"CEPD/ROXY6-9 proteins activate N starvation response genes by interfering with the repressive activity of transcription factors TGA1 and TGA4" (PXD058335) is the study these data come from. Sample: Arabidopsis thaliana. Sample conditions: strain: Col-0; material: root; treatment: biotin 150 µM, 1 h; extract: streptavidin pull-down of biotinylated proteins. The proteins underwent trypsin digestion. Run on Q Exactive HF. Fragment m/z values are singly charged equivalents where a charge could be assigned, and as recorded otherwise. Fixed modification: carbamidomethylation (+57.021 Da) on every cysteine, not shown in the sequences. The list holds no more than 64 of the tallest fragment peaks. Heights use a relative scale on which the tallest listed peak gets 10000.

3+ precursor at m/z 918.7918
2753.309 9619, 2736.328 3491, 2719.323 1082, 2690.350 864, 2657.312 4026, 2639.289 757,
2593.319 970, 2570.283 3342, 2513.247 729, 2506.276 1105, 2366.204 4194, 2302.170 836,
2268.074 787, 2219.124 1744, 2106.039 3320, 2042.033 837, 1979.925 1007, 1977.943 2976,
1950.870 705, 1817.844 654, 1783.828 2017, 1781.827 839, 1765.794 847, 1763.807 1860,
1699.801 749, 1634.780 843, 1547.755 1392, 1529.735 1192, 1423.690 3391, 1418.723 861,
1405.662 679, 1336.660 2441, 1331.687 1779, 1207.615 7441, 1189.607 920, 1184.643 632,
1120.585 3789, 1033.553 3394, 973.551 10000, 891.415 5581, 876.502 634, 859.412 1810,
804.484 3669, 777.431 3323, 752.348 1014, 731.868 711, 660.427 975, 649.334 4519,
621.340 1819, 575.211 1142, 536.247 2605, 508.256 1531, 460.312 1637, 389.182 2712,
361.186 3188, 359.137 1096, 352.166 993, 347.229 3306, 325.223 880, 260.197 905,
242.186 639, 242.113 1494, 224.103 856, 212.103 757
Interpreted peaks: 212.103 PN internal; 224.103 b3-H2O; 242.113 b3; 242.186 y2-H2O; 260.197 y2; 325.223 KPV internal; 347.229 y3; 352.166 GFF internal; 359.137 PNM(ox) internal; 361.186 a4; 389.182 b4; 460.312 y4; 508.256 a5; 536.247 b5; 575.211 PNM(ox)SE internal; 621.340 a6; 649.334 b6; 660.427 y6; 777.431 b7; 804.484 y8; 859.412 y17-CH4SO++; 891.415 y17++; 973.551 b9; 1033.553 y10; 1120.585 y11; 1184.643 b11; 1189.607 y12-H2O; 1207.615 y12; 1331.687 b12; 1336.660 y13; 1418.723 b13; 1423.690 y14; 1529.735 b14-H2O; 1547.755 b14; 1634.780 b15; 1763.807 y17-H2O; 1781.827 y17; 1817.844 b17-H2O; 1977.943 y19; 2042.033 y20-CH4SO; 2106.039 y20; 2219.124 y21; 2366.204 y22; 2506.276 y24-CH4SO; 2513.247 y23; 2570.283 y24; 2593.319 y25-CH4SO; 2639.289 y25-H2O; 2657.312 y25
Rank 1: PSGFFLKPVPNM(ox)SESSNDGSSLLSIK
Est. probability: 90%
Modified residues: oxidation on M12; Precursor error: -1.7 ppm; Explained intensity: 82%; Backbone bonds with an ion: 19 of 25; Residues the ladder does not order: P8-V9, P10-N11, N17-D18, G19-S20, S21-L22, I25-K26